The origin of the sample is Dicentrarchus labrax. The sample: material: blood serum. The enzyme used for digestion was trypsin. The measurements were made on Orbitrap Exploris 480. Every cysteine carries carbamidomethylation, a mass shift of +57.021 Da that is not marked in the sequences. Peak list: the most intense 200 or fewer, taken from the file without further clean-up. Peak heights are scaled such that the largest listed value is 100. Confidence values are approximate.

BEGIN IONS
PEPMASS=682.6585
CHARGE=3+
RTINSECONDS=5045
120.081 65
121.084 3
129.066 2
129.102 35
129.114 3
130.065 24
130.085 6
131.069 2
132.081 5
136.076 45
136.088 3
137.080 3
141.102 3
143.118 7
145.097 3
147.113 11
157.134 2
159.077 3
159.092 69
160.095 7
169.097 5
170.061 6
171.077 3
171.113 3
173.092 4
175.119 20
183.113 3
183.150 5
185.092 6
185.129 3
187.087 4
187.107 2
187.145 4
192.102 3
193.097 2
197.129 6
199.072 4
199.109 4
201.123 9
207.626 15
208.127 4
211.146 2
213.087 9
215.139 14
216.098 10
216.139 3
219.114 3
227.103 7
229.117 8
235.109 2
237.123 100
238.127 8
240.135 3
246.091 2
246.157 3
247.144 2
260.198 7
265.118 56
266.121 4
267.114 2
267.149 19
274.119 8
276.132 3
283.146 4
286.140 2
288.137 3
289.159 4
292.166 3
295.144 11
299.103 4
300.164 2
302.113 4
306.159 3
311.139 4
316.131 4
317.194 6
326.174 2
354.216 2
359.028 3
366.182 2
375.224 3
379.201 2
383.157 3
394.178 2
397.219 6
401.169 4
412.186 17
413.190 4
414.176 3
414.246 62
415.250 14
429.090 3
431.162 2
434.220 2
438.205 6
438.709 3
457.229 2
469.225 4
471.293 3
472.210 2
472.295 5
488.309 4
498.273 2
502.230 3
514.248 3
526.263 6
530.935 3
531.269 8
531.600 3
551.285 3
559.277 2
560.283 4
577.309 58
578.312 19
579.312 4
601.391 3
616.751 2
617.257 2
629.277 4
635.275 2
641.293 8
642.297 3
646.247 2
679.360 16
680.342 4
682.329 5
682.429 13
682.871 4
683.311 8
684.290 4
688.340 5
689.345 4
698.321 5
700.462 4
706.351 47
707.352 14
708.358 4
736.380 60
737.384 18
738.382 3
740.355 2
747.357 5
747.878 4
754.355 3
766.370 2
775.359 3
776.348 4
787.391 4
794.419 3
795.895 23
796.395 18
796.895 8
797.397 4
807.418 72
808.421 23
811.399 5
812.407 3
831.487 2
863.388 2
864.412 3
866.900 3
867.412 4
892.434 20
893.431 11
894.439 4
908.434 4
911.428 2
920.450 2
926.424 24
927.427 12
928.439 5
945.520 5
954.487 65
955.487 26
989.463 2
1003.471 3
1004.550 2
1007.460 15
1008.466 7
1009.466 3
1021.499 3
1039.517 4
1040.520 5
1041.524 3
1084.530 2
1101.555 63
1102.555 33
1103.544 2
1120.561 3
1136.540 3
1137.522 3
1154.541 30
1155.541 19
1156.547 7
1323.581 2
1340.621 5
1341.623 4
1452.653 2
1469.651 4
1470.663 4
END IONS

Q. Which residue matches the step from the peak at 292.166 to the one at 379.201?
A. The gap amounts to 87.035; the matching residue is serine (S) at residue mass 87.032.

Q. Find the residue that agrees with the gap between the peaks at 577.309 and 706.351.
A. The spacing of 129.042 matches glutamate (E), whose residue mass is 129.043.

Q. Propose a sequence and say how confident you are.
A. KYSFDGLDLDWEYPAAR
Assignment confidence: 99%
Not ruled out: none found

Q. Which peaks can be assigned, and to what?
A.
120.081,imm. F
121.084,imm. F M+1
129.114,imm. R
136.076,imm. Y
137.080,imm. Y M+1
159.092,imm. W
160.095,imm. W M+1
175.119,y(1)+
207.626,y(4)++
208.127,y(4)++ M+1
240.135,int. PAA
246.157,y(2)+
286.140,int. DGL
289.159,y(5)++
292.166,b(2)+
300.164,y(3)-NH3+
317.194,y(3)+
379.201,b(3)+
397.219,y(4)-NH3+
401.169,int. DGLD
414.246,y(4)+
415.250,y(4)+ M+1
438.205,y(7)-NH3++
438.709,y(7)-NH3++ M+1
457.229,int. LDLD
498.273,a(4)+
526.263,b(4)+
560.283,y(5)-NH3+
577.309,y(5)+
578.312,y(5)+ M+1
579.312,y(5)+ M+2
641.293,b(5)+
642.297,b(5)+ M+1
688.340,y(6)-H2O+
689.345,y(6)-H2O+ M+1
698.321,b(6)+
706.351,y(6)+
707.352,y(6)+ M+1
708.358,y(6)+ M+2
811.399,b(7)+
812.407,b(7)+ M+1
892.434,y(7)+
893.431,y(7)+ M+1
894.439,y(7)+ M+2
926.424,b(8)+
927.427,b(8)+ M+1
1007.460,y(8)+
1008.466,y(8)+ M+1
1009.466,y(8)+ M+2
1021.499,b(9)-H2O+
1039.517,b(9)+
1136.540,b(10)-H2O+
1137.522,b(10)-NH3+
1154.541,b(10)+
1155.541,b(10)+ M+1
1156.547,b(10)+ M+2
1323.581,b(11)-NH3+
1340.621,b(11)+
1341.623,b(11)+ M+1
1469.651,b(12)+
1470.663,b(12)+ M+1
Another precursor seems to contribute: TYFFAGPIYMR (2+, m/z 683.34): b(2)+ 265.118, y(2)+ 306.159, b(3)+ 412.186, y(3)+ 469.225, y(5)+ 679.360, y(6)+ 736.380, y(7)+ 807.418, y(8)+ 954.487, y(9)+ 1101.555